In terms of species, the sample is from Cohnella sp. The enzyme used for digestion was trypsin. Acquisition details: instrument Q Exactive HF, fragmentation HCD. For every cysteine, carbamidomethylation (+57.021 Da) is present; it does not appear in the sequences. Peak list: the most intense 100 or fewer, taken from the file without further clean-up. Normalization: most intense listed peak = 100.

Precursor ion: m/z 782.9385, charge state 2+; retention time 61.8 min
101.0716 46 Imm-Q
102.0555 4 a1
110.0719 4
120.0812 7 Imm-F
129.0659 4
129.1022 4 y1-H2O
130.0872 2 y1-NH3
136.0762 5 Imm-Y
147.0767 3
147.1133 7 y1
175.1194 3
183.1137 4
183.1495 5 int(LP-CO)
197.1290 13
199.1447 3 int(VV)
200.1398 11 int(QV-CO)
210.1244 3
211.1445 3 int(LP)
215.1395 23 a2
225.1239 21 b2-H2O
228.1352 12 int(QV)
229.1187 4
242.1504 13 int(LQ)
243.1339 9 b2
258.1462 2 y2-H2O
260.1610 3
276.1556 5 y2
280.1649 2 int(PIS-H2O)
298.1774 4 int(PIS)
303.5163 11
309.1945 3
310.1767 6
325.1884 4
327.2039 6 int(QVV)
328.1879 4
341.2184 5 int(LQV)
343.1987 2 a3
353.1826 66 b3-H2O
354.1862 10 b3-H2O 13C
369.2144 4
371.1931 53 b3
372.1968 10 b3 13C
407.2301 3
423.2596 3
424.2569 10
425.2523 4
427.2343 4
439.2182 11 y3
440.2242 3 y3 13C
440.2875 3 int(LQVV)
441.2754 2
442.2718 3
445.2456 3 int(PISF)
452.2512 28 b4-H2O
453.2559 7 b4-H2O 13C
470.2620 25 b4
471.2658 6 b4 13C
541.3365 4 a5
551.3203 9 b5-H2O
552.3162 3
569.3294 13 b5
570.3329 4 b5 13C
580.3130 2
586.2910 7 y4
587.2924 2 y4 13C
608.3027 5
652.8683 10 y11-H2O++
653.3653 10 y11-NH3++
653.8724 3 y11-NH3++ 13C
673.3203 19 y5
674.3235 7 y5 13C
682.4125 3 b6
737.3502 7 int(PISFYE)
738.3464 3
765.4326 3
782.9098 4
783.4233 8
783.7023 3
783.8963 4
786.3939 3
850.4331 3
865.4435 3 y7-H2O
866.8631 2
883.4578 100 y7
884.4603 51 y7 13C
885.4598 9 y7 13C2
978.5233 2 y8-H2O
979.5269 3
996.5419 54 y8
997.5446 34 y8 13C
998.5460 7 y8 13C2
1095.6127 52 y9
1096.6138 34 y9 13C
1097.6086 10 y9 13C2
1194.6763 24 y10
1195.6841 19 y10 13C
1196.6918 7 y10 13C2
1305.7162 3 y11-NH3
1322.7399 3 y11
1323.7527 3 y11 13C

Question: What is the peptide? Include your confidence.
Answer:
1) ELQVVLPISFYEK, 99%

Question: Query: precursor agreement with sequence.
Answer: Since the calculated m/z is 782.9347, the error works out to +4.9 ppm.